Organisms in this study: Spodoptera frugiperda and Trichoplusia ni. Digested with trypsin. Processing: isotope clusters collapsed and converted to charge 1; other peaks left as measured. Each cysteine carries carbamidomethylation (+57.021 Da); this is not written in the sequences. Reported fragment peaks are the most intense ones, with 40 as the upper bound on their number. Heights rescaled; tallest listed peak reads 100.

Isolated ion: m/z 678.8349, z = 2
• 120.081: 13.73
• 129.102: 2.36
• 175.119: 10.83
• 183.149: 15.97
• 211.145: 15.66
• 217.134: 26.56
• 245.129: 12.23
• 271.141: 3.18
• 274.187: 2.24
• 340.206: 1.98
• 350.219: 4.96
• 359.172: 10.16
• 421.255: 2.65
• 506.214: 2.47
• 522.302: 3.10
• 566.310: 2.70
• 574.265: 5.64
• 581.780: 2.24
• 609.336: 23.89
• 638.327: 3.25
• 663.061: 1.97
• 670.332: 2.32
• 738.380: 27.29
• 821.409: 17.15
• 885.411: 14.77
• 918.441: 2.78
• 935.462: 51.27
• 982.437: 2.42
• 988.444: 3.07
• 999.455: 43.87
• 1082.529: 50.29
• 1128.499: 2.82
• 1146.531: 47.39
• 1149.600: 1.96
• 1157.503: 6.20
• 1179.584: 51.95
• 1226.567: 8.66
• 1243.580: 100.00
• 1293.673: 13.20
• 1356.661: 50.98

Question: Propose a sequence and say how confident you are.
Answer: LPFNM(+15.99)ESTFVR
Certainty: almost certain
Close rivals: nothing close

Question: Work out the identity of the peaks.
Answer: immonium F = 120.081, y1+ = 175.119, a2+ = 183.149, b2+ = 211.145, internal-PF-CO = 217.134, internal-PF = 245.129, y2+ = 274.187, b3-H2O+ = 340.206, internal-PFN = 359.172, y3+ = 421.255, y4+ = 522.302, y5+ = 609.336, y6+ = 738.380, y7-CH4SO+ = 821.409, y7+ = 885.411, y8-CH4SO+ = 935.462, y8-NH3+ = 982.437, y8+ = 999.455, y9-CH4SO+ = 1082.529, y9+ = 1146.531, y10-CH4SO+ = 1179.584, y10+ = 1243.580, prec+ = 1356.661